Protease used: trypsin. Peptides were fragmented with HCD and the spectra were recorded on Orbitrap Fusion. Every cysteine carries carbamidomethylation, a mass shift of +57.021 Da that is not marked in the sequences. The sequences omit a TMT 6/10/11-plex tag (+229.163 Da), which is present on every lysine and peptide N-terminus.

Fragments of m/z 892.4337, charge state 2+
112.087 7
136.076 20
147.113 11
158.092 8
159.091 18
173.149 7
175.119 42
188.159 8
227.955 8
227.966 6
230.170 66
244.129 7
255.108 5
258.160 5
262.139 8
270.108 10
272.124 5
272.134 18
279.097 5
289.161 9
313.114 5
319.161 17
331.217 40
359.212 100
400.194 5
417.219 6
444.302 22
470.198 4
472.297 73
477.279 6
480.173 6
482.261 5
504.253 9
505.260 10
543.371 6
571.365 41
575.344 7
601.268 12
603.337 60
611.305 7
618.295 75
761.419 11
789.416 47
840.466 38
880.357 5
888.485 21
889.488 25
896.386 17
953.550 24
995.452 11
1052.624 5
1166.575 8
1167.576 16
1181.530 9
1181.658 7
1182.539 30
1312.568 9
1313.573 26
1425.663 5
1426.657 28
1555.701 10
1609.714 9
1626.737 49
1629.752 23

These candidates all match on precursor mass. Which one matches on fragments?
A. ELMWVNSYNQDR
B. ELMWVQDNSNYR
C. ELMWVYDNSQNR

Select C (ELMWVYDNSQNR). Matched b and y ions stand at 11 for A, 11 for B and 16 for C.

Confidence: 0.99
Interpreted peaks: y1 (175.119), y2 (289.161), y3 (417.219), y4 (504.253), y5 (618.295), y7 (896.386), y8 (995.452), y9 (1181.530), y10 (1312.568), y11 (1425.663), b1 (359.212), b2 (472.297), b3 (603.337), b4 (789.416), b5 (888.485), b7 (1166.575), y1-NH3 (158.092), y2-NH3 (272.134), y3-NH3 (400.194), y5-NH3 (601.268), a1 (331.217), a2 (444.302), a3 (575.344), a4 (761.419), int. YD (279.097), int. YDNS (480.173), R-NH3 immonium (112.087), Y immonium (136.076), W immonium (159.091), cleaved tag (230.170)